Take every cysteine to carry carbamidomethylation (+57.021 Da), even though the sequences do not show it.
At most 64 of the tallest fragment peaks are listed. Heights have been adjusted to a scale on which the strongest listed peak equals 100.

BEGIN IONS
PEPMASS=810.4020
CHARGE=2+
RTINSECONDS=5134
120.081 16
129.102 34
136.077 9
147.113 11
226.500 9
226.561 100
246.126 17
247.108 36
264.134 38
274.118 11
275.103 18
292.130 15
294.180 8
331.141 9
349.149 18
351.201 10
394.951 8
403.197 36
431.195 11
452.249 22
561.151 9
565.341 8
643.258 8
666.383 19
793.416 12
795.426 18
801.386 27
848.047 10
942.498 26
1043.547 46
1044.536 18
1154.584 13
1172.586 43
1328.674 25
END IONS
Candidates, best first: {"QYGVETFETLTGFK": "99%"}
Modifications: none | Molecular formula: C75H110N16O24 | Calculated mass: 1618.7879 Da | Precursor error: +1.0 ppm | Share of listed intensity explained: 63% | Cleavages seen: 12 of 13 | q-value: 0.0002 | From protein: Phosphoglucomutase (SAMN02745226_01092, A0A1M7SMK2) | Protein positions: 366-379 | Residues whose order the peaks leave open: Q1-Y2
Explained peaks: 120.081 [imm. F], 129.102 [y1-H2O], 136.077 [imm. Y], 147.113 [y1], 264.134 [a2], 274.118 [b2-H2O], 275.103 [b2-NH3], 292.130 [b2], 294.180 [y2], 331.141 [b3-H2O], 349.149 [b3], 351.201 [y3], 431.195 [b4-NH3], 452.249 [y4], 565.341 [y5], 666.383 [y6], 795.426 [y7], 801.386 [parent-H2O++], 942.498 [y8], 1043.547 [y9], 1154.584 [y10-H2O], 1172.586 [y10], 1328.674 [y12]

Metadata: Taxonomy: Fervidobacterium gondwanense DSM 13020. Conditions of this sample: strain: DSM 13020; genome: CP126501. The digestion used trypsin. The measurements were made on Orbitrap Exploris 480.